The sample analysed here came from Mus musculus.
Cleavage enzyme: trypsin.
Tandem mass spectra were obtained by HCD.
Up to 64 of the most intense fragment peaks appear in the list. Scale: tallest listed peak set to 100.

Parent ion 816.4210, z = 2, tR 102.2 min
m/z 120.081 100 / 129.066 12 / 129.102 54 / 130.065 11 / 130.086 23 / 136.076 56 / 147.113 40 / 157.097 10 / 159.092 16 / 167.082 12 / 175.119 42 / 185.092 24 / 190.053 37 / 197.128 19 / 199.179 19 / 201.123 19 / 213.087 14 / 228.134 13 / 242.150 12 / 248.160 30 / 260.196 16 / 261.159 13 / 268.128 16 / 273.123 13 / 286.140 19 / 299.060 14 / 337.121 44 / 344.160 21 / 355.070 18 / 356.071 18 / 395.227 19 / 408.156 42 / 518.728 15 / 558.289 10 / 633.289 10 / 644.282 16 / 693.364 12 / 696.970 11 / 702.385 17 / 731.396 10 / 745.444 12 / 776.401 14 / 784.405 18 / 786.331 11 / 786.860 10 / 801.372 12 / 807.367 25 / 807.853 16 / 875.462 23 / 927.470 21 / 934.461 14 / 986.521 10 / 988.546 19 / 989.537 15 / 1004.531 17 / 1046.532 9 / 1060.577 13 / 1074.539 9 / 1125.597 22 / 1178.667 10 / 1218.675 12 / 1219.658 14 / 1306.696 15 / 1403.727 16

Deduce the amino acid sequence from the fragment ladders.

Taking the precursor at m/z 816.4210 with its charge of 2+, we get a neutral mass of 1630.827 Da.

The y series is read from the C-terminus and starts from water plus a proton (19.018):
y1 147.113: +128.095 = K
y2 248.160: +101.047 = T
y3 395.227: +147.067 = F
y4 558.289: +163.062 = Y
y6 776.401: +218.112 = possibly A + F (order not shown)
y7 875.462: +99.061 = V
y8 988.546: +113.084 = L/I
y9 1125.597: +137.051 = H
Final y -> MH+: 506.24 = unidentified residues

We read the b series from the N-terminus, starting from a proton (1.007):
b1 190.053: +189.046 = M(+15.99) with the terminal +42.01
b2 337.121: +147.068 = F
b3 408.156: +71.035 = A
b5 644.282: +236.126 = possibly H + V (order not shown)
b? 927.470: +283.188 = unidentified residues
b? 1074.539: +147.069 = F

Across the two ladders, b 408.156 to the complement of y 1125.597: 99.09 = V
Across the two ladders, b 927.470 to the complement of y 776.401: 71.03 = A

The match is the peptide (ac)-M(ox)FAVHLVAFYFTK. Its calculated mass is 1630.822 Da. The ladders do not distinguish L from I.

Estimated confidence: 99%
What each peak is: imm F (120.081), y1-18 (129.102), y1-17 (130.086), imm Y (136.076), y1 (147.113), b1 (190.053), y2 (248.160), b2-64 (273.123), b2 (337.121), b3-64 (344.160), y3 (395.227), b3 (408.156), y4 (558.289), b5 (644.282), b6-64 (693.364), y6 (776.401), y7 (875.462), b8 (927.470), y8 (988.546), b9 (1074.539), y9 (1125.597)